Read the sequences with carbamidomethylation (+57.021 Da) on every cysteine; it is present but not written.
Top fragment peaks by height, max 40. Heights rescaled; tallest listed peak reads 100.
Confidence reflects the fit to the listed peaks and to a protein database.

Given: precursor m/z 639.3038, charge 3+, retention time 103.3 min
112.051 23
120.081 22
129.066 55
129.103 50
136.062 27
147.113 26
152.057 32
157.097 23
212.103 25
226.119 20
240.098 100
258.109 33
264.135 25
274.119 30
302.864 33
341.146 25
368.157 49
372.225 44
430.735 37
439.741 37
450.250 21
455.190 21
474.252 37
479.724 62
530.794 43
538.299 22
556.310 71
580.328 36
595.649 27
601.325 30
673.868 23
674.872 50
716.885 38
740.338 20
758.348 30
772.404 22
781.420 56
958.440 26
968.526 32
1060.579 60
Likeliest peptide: EQQSWVIS(+79.97)PPQPSPQK - 90%; else EQQSWVISPPQPS(+79.97)PQK - 5%
Chemical formula: C82H127N22O29P | Calculated monoisotopic mass: 1914.8877 Da | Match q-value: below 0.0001 | From protein: Calmodulin-regulated spectrin-associated protein 2 (CAMSAP2, Q08AD1) | Location: 924-939 | Protein's organism: Homo sapiens | Measured neutral mass: 1914.890 Da | Stretches of unproven order: E1-Q2, Q3-V6, I7-S8, P10-Q11, P12-S13, P14-Q15
Labelled peaks (best match): y1-H2O at 129.103, y1 at 147.113, int(PQ) at 226.119, b2-H2O at 240.098, b2 at 258.109, int(SW) at 274.119, b3-H2O at 368.157, y3 at 372.225, y8-H2O^2 at 430.735, y8^2 at 439.741, b4-H2O at 455.190, y9-H3PO4^2 at 474.252, y10-H3PO4^2 at 530.794, y5-H2O at 538.299, y5 at 556.310, y11-H3PO4^2 at 580.328, y13-H3PO4^2 at 716.885, b6-H2O at 740.338, b6 at 758.348, y7 at 781.420, y10-H3PO4 at 1060.579

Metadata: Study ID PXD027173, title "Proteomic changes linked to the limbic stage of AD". The sample derives from Homo sapiens. Recorded for this sample: material: brain tissue, entorhinal cortex; clinical group: Alzheimer's disease (Braak stage III-IV); extract: Fe(III)-IMAC phosphopeptide enrichment. Digest: trypsin. Setup: Q Exactive HF, HCD.